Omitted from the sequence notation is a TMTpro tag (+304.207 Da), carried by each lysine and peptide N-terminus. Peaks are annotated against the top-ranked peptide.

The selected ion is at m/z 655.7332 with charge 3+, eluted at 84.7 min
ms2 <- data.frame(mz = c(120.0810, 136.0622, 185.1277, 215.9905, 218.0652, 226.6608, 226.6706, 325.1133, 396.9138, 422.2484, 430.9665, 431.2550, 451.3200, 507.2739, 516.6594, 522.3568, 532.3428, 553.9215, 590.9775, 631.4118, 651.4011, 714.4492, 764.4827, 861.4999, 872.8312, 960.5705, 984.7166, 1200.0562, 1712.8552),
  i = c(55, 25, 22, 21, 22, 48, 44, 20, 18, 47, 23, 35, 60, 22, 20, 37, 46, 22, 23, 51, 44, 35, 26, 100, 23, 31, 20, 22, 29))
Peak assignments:
int AL: 185.1277
y(1): 451.3200
y(2): 522.3568
b(2): 532.3428
b(3): 631.4118
y(3): 651.4011
b(4)-H2O: 714.4492
y(4): 764.4827
b(5): 861.4999
b(6): 960.5705
Call: NLVTEVLGALEAK
Est. probability: 99%
PTMs: only the fixed ones | Elemental formula: C76[13C]14H155N17[15N]4O26 | Calculated mass: 1964.1803 Da | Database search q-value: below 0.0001 | Source protein: Receptor expression-enhancing protein 6 (REEP6, Q96HR9) | Location: 16-28 | Precursor neutral mass: 1964.178 Da | Order taken from the database: N1-L2, T4-E5, L7-A9

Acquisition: The biological material was derived from Homo sapiens. Enzyme: trypsin. The instrument was Orbitrap Exploris 480, and the fragmentation method was HCD.